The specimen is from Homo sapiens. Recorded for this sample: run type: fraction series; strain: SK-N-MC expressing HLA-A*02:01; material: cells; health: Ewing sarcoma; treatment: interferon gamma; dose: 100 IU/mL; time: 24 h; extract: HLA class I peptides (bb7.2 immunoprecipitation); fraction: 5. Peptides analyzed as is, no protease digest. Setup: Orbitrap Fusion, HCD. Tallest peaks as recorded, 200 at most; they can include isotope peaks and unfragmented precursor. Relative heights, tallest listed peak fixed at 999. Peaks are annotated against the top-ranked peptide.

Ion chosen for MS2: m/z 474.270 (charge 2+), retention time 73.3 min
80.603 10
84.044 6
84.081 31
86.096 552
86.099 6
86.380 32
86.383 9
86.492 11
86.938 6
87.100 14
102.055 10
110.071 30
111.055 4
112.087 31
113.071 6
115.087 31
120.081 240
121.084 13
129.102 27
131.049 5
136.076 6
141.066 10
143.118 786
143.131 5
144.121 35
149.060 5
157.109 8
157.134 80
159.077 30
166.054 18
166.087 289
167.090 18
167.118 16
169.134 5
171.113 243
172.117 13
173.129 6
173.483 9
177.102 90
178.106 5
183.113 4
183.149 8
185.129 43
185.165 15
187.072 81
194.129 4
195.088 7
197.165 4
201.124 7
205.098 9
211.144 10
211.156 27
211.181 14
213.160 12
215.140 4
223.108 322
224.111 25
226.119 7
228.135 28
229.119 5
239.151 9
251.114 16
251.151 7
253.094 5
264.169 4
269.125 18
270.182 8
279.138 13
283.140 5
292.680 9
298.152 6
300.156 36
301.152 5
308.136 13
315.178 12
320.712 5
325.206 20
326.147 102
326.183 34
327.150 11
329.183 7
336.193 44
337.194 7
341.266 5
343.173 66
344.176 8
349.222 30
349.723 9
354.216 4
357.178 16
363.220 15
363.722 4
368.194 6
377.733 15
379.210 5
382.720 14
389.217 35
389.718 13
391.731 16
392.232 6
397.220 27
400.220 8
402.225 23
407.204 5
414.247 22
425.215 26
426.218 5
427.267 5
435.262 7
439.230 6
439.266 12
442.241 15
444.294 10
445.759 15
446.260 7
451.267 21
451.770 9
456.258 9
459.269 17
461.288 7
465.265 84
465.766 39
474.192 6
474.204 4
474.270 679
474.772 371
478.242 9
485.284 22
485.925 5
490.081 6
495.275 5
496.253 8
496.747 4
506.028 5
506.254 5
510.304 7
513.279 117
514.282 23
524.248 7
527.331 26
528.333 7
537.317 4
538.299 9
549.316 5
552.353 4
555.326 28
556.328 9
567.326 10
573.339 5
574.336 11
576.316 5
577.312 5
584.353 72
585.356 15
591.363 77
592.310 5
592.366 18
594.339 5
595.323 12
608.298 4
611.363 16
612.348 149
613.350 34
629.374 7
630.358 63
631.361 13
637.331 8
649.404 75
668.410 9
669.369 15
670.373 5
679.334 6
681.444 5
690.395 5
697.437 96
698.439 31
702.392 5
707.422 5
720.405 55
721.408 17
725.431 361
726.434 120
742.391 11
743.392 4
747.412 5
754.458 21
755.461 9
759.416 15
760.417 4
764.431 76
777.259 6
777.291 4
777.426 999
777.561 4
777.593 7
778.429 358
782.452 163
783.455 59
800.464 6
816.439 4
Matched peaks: imm(E-18) (84.044) | imm(L/I) (86.096) | imm(E) (102.055) | imm(R-17) (112.087) | imm(F) (120.081) | imm(F) iso1 (121.084) | a2 (143.118) | a2 iso1 (144.121) | internal GE-28 (159.077) | y1 (166.087) | y1 iso1 (167.090) | b2 (171.113) | b2 iso1 (172.117) | internal VL-28 (185.165) | internal GE (187.072) | y2-18 (205.098) | internal VL (213.160) | y2 (223.108) | y2 iso1 (224.111) | b3 (228.135) | internal VLG (270.182) | a4 (329.183) | y3 (336.193) | y3 iso1 (337.194) | internal GER (343.173) | internal GER iso1 (344.176) | b7-18^2+ (354.216) | b4 (357.178) | b7^2+ (363.220) | b7^2+ iso1 (363.722) | y7^2+ (389.217) | y7^2+ iso1 (389.718) | b8^2+ (391.731) | b8^2+ iso1 (392.232) | y4 (435.262) | internal GERV (442.241) | y8^2+ (445.759) | y8^2+ iso1 (446.260) | internal LGER (456.258) | parent-18^2+ (465.265) | parent-18^2+ iso1 (465.766) | parent^2+ (474.270) | parent^2+ iso1 (474.772) | a5 (485.284) | b5-17 (496.253) | b5 (513.279) | b5 iso1 (514.282) | y5-17 (574.336) | a6 (584.353) | a6 iso1 (585.356) | y5 (591.363) | y5 iso1 (592.366) | b6-18 (594.339) | b6-17 (595.323) | b6 (612.348) | b6 iso1 (613.350) | a7 (697.437) | a7 iso1 (698.439) | y6-18 (702.392) | b7-18 (707.422) | y6 (720.405) | y6 iso1 (721.408) | b7 (725.431) | b7 iso1 (726.434) | a8 (754.458) | a8 iso1 (755.461) | y7-18 (759.416) | y7-18 iso1 (760.417) | y7 (777.426) | y7 iso1 (778.429) | b8 (782.452) | b8 iso1 (783.455)
Proposed sequence: GLGERVLGF
Est. probability: 99%
Modifications: none
Matched intensity: 80%
Bond coverage: 8 of 8
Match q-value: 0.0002
Stretches of unproven order: none
Probable co-eluting peptide: ALDPIIHGL [z=2] - b2 (185.129) | b3 (300.156) | y3 (326.183) | y4 (439.266) | y5 (552.353) | y6 (649.404) | y7 (764.431)